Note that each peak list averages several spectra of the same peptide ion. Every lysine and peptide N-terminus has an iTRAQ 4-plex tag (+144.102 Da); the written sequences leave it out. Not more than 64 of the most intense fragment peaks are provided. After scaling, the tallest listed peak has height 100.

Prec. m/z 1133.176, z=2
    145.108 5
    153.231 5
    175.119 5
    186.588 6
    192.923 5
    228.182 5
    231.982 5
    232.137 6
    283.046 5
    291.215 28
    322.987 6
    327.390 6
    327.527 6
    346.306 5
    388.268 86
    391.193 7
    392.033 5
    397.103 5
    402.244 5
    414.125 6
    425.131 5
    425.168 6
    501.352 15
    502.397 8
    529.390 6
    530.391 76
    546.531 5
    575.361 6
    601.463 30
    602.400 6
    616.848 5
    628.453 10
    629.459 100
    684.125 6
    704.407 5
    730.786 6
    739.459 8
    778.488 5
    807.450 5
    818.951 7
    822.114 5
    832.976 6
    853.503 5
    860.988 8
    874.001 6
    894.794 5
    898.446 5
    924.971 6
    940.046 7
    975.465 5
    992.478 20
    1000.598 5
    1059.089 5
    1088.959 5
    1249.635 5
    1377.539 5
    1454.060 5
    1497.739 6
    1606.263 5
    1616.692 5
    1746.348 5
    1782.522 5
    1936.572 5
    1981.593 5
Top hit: LKVPPSINQFNHTLPK (prob. 99%)
Mods: only the fixed ones; Elemental formula: C97[13C]9H173N26[15N]3O25; Monoisotopic mass: 2264.3370 Da; Backbone bonds with an ion: 8 of 15; Residues whose order the peaks leave open: L1-K2, P4-F10
Ions assigned:
intact tag 145.11
y1 291.22
y2 388.27
y3 501.35
a2 502.40
b2 530.39
a3 601.46
y4 602.40
b3 629.46
y5 739.46
y13(2+) 818.95
y6 853.50
b13-H2O(2+) 874.00

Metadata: Taxon: Plasmodium falciparum. Precursor fragmentation: HCD.